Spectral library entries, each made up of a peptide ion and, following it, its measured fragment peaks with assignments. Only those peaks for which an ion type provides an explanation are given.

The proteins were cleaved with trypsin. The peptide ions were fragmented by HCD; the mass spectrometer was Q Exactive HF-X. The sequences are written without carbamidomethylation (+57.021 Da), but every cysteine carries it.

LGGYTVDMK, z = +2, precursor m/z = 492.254
129.104 → 33 y1-H2O
130.088 → 14 y1-NH3
136.078 → 53 imm. Y
143.120 → 22 a2
147.115 → 27 y1
171.115 → 41 b2
201.126 → 7 internal TV
228.137 → 15 b3
278.157 → 42 y2
316.155 → 12 internal TVD
379.166 → 8 internal GGYT
393.186 → 26 y3
593.306 → 31 y5
756.367 → 9 y6
813.389 → 35 y7
870.414 → 100 y8
Probability: 0.99

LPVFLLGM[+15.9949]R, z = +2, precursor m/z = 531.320
120.082 → 14 imm. F
169.136 → 67 internal PV-CO
175.121 → 8 y1
183.152 → 38 a2
197.131 → 54 internal PV
211.147 → 56 b2
219.152 → 7 internal VF-CO
233.169 → 3 internal FL-CO
247.147 → 5 internal VF
261.165 → 3 internal FL
292.207 → 4 b3-H2O
310.216 → 18 b3
315.181 → 11 y3-CH4SO
344.201 → 27 internal PVF
379.180 → 28 y3
428.267 → 18 y4-CH4SO
429.291 → 12 a4
442.777 → 18 y8-CH4SO(2+)
457.287 → 24 b4
474.777 → 65 y8(2+)
492.266 → 37 y4
499.319 → 6 parent-CH4SO(2+)
541.352 → 22 y5-CH4SO
542.373 → 8 a5
570.373 → 8 b5
605.352 → 41 y5
688.423 → 60 y6-CH4SO
752.422 → 100 y6
787.492 → 37 y7-CH4SO
851.491 → 43 y7
884.546 → 13 y8-CH4SO
948.547 → 15 y8
Probability: 0.99